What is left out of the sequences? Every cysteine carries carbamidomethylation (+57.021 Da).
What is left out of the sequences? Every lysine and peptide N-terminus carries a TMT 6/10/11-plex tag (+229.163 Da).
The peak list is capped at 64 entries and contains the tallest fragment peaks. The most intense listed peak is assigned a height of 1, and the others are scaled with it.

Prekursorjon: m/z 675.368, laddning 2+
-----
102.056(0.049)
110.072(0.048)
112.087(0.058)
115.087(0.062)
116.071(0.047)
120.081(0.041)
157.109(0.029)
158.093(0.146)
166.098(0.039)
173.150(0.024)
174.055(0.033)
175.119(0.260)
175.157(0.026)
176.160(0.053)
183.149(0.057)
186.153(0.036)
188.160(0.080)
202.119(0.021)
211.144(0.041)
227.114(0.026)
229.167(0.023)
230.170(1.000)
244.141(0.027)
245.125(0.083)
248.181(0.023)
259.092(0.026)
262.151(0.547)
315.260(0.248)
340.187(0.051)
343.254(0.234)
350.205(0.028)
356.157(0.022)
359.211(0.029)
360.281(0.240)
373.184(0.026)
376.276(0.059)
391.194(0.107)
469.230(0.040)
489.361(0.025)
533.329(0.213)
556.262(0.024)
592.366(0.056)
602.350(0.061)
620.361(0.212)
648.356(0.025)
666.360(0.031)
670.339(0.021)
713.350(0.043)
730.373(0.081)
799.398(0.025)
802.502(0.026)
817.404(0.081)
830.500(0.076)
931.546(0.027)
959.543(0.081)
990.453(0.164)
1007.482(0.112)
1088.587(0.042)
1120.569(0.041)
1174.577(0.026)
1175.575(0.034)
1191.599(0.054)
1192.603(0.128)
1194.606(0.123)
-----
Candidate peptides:
* IW[+3.9949]SPLEESR [fairly confident, 90%]
Chemical formula: C57[13C]4H97N14[15N]O19 | Matched intensity: 75% | Bond coverage: 7 of 8 | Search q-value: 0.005 | Order not fixed by the main ion series: P4-L5
Ions assigned: 230.170 cleaved tag; 262.151 y2; 175.119 y1; 315.260 a1; 343.254 b1; 533.329 b2; 620.361 b3; 990.453 y8-NH3; 158.093 y1-NH3; 1007.482 y8; 391.194 y3; 245.125 y2-NH3; 817.404 y7; 959.543 b6; 730.373 y6; 830.500 b5; 602.350 b3-H2O; 112.087 immonium R-NH3; 183.149 internal PL-CO; 592.366 a3; 340.187 internal PLE; 102.056 immonium E; 713.350 y6-NH3; 1088.587 b7; 211.144 internal PL; 469.230 internal PLEE; 666.360 p-H2O^2; 157.109 y1-H2O; 931.546 a6; 244.141 y2-H2O; 373.184 y3-H2O; 802.502 a5; 259.092 internal EE; 799.398 y7-H2O; 556.262 internal PLEES

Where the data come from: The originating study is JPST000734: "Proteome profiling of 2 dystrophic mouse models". The material is from Mus musculus. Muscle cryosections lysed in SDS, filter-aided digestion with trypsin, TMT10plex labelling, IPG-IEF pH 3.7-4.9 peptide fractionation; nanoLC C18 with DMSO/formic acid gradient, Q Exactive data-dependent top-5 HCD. The sample: strain: C57BL/6 background; material: tibialis anterior muscle; health: mixed: healthy and Duchenne muscular dystrophy models; time: 16 weeks of age; multiplexed genotypes: wild type, mdx, mdx52 (3 mice each); fraction: IEF fraction 50. Peptides were generated by digestion with trypsin. The peptide ions were fragmented by HCD; the mass spectrometer was Q Exactive.